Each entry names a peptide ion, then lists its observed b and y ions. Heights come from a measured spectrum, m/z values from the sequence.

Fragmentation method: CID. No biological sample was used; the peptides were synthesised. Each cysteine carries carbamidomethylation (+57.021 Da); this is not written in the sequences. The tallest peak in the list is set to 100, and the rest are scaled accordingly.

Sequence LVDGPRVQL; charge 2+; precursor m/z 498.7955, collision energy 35
213.160	29	b2
260.160	4	y2
306.695	1	y5²⁺
328.187	11	b3
359.229	10	y3
369.219	3	b7²⁺
385.208	19	b4
392.719	13	y7²⁺
433.248	58	b8²⁺
442.253	19	y8²⁺
482.261	11	b5
612.383	11	y5
638.362	3	b6
669.404	18	y6
737.430	7	b7
784.431	100	y7
865.489	10	b8
883.500	3	y8

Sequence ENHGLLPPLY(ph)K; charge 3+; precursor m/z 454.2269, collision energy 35
332.674	8	b6²⁺
349.170	100	y5²⁺
381.152	18	b3
390.142	1	y2
405.712	2	y6²⁺
429.727	2	b8²⁺
503.227	2	y3
551.257	2	b5
600.279	16	y4
664.341	28	b6
697.332	16	y5

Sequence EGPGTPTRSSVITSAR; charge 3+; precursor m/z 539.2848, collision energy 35
246.156	1	y2
274.164	7	y5²⁺
323.698	3	y6²⁺
333.188	11	y3
434.236	33	y4
442.193	4	b5
485.733	2	b10²⁺
488.780	2	y9²⁺
547.320	40	y5
587.831	100	y11²⁺
591.809	6	b12²⁺
638.354	7	y12²⁺
642.333	2	b13²⁺
646.388	11	y6
666.865	2	y13²⁺
715.392	4	y14²⁺

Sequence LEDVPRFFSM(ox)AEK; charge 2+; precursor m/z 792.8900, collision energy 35
243.134	3	b2
276.155	6	y2
347.193	4	y3
355.695	2	b6²⁺
358.161	15	b3
429.229	7	b7²⁺
438.202	1	y7²⁺
457.229	4	b4
494.228	2	y4
502.764	2	b8²⁺
516.253	1	y8²⁺
546.280	3	b9²⁺
554.282	2	b5
564.779	15	y9²⁺
581.260	8	y5
614.313	100	y10²⁺
619.797	2	b10²⁺
655.316	3	b11²⁺
671.827	50	y11²⁺
710.383	7	b6
719.837	8	b12²⁺
728.328	20	y6
736.348	14	y12²⁺
857.452	4	b7
875.397	3	y7
1004.520	14	b8
1031.498	2	y8
1091.552	7	b9
1128.551	23	y9
1227.619	3	y10
1238.587	6	b10
1309.625	33	b11
1342.646	4	y11
1438.667	39	b12

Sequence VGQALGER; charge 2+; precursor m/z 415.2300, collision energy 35
157.097	10	b2
175.119	7	y1
237.637	3	y4²⁺
285.156	28	b3
304.162	7	y2
337.185	47	y6²⁺
356.193	26	b4
361.183	100	y3
365.696	6	y7²⁺
469.277	45	b5
474.267	49	y4
526.298	4	b6
545.304	74	y5
655.341	3	b7
673.363	17	y6
730.384	28	y7

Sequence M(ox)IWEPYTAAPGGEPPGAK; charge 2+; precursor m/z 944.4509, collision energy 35
372.224	2	y4
447.206	14	b3
469.277	25	y5
576.249	35	b4
598.320	1	y6
655.341	1	y7
656.830	10	y14²⁺
712.362	3	y8
721.352	2	y15²⁺
809.415	88	y9
814.391	18	y16²⁺
836.365	6	b6
880.452	58	y10
951.489	9	y11
1008.450	25	b8
1052.537	12	y12
1079.487	55	b9
1176.539	1	b10
1215.600	3	y13
1290.582	2	b12
1312.653	100	y14
1419.625	25	b13
1441.696	15	y15
1627.775	5	y16
1741.789	2	b17

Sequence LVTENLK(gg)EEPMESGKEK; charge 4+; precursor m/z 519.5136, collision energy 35
213.160	4	b2
453.223	5	y8²⁺
469.226	2	y11³⁺
506.920	2	y12³⁺
544.935	1	y13³⁺
582.266	5	y10²⁺
621.632	100	y15³⁺
654.654	8	y16³⁺
703.335	1	y11²⁺
816.898	3	y13²⁺